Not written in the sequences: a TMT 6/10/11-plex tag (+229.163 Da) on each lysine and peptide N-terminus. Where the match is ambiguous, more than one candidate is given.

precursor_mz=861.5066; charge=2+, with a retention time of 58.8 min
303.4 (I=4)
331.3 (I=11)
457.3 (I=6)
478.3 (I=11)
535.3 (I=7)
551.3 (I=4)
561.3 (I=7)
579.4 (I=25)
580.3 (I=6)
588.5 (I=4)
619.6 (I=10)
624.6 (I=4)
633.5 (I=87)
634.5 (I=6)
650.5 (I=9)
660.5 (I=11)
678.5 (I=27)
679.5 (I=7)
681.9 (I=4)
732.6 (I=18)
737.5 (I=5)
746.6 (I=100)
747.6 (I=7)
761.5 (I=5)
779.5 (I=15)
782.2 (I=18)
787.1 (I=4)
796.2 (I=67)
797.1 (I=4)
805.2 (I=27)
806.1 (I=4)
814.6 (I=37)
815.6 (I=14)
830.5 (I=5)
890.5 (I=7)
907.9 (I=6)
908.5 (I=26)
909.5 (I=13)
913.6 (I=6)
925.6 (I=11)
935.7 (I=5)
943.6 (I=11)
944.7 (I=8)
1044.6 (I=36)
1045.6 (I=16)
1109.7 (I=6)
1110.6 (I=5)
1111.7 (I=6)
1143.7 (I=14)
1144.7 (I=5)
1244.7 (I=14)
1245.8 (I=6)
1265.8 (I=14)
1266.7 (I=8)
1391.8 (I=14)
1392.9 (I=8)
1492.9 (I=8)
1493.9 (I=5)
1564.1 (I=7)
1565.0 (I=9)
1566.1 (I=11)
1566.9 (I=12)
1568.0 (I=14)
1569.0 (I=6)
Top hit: TFTVTEKPEVI 0.99
PTMs: only the fixed ones
Calculated monoisotopic mass: 1721.0017 Da
Mass error: -1.8 ppm
Explained intensity: 74%
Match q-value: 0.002
Protein match: Immunoglobulin G-binding protein G (spg, P06654)
Location: 277-287
Species: Streptococcus sp.
Precursor neutral mass: 1720.999 Da
Residues whose order the peaks leave open: P8-E9
Peak identities: y4 (457.3) | y5 (814.6) | y6 (943.6) | y7 (1044.6) | y8 (1143.7) | y9 (1244.7) | y10 (1391.8) | b1 (331.3) | b2 (478.3) | b3 (579.4) | b4 (678.5) | b5 (779.5) | b6 (908.5) | b7 (1265.8) | b7^2 (633.5) | b9^2 (746.6) | b10^2 (796.2) | y6-H2O (925.6) | b3-H2O (561.3) | b4-H2O (660.5) | b5-H2O (761.5) | b6-H2O (890.5) | a1 (303.4) | a3 (551.3) | a4 (650.5) | b3 M+1 (580.3) | b4 M+1 (679.5) | y5 M+1 (815.6) | b6 M+1 (909.5) | y6 M+1 (944.7) | y7 M+1 (1045.6) | y8 M+1 (1144.7) | y9 M+1 (1245.8) | b7 M+1 (1266.7) | y10 M+1 (1392.9)

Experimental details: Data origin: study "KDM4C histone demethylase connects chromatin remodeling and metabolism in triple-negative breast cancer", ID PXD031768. Sample from Homo sapiens. Sample details: extract: KDM4C chromatin immunoprecipitation (RIME). Protease: trypsin. Instrument used: LTQ Orbitrap Velos. Fragmentation used: CID. The fragment scans are low resolution (about ±0.5 m/z).